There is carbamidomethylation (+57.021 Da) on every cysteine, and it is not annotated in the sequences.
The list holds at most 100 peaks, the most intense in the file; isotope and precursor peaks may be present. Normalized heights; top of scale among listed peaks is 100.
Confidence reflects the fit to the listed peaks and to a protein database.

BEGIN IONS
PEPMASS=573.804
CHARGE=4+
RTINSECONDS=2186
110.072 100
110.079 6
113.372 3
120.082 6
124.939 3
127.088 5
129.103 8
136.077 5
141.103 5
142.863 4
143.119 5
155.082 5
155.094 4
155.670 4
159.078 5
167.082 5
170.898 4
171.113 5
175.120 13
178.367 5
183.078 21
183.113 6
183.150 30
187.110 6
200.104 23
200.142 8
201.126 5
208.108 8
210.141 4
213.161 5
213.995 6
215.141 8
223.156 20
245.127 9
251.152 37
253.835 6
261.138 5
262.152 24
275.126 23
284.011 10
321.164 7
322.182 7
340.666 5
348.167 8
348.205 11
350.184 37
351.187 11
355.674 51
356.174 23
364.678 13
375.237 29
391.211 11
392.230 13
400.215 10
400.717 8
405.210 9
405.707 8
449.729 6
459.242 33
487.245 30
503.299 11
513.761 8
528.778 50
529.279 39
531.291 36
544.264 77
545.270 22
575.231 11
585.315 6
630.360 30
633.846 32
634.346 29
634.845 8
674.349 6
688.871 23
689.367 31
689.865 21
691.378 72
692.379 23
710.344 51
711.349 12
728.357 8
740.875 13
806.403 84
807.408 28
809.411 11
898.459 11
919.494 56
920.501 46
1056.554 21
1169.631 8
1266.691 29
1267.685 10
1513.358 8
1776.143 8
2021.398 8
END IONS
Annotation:
175.120  y_1 +R
262.152  y_2 +S
375.237  y_3 +L
503.299  y_4 +Q
691.378  y_6 +ST
806.403  y_7 +D
919.494  y_8 +L
1056.554  y_9 +H
528.778  y_9++
1169.631  y_10 +I
585.315  y_10++
1266.691  y_11 +P
633.846  y_11++
350.184  b_3 +(ac)-GIH
487.245  b_4 +H
544.264  b_5 +G
321.164  b_6++ +P
728.357  b_7 +S
364.678  b_7++
898.459  b_9 +VA
449.729  b_9++
513.761  b_10++ +Q
245.127  y_2-NH3
674.349  y_6-NH3
688.871  y_12-H2O++
689.367  y_12-NH3++
710.344  b_7-H2O
355.674  b_7-H2O++
809.411  b_8-H2O
405.210  b_8-H2O++
127.088  GP-CO internal
143.119  VA-CO internal
155.082  GP internal
171.113  VA internal
183.113  LS-H2O internal
187.110  SV internal
200.104  AQ internal
201.126  LS internal
223.156  IH-CO internal
251.152  IH internal
275.126  HH internal
348.205  PIH internal
110.072  immonium H
351.187  b_3 M+1
356.174  b_7-H2O++ M+1
529.279  y_9++ M+1
545.270  b_5 M+1
634.346  y_11++ M+1
634.845  y_11++ M+2
689.865  y_12-NH3++ M+1
692.379  y_6 M+1
711.349  b_7-H2O M+1
807.408  y_7 M+1
920.501  y_8 M+1
1267.685  y_11 M+1
Hits:
1. (ac)-GIHHGPSVAQPIHLDSTQLSR - firm
PTMs: acetylation on the N-terminus | Share of listed intensity explained: 77% | Cleavages seen: 16 of 20 | Source protein: Kinetochore protein Spc24 (SPC24, Q8NBT2) | Protein positions: 162-182 | Organism: Homo sapiens | Neutral mass: 2291.187 Da | Residues the ladder does not order: G1-H3, V8-A9, S16-T17

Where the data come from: In terms of species, the sample is from Homo sapiens. Proteolysis: trypsin. The fragmentation method was HCD.